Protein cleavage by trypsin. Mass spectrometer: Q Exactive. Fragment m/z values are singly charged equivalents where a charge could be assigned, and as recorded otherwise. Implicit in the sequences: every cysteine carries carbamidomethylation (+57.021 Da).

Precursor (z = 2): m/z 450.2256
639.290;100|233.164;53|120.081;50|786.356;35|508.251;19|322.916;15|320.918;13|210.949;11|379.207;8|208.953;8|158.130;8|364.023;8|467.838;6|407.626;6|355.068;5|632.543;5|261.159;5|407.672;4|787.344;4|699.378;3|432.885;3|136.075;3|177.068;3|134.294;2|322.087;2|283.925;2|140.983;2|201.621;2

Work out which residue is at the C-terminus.
It is arginine (R).

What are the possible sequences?
LFMEGFR (firm)

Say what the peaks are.
- y5, 639.290
- a2, 233.164
- imm F, 120.081
- y6, 786.356
- y4, 508.251
- y3, 379.207
- b2, 261.159

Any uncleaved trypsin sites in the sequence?
There are none.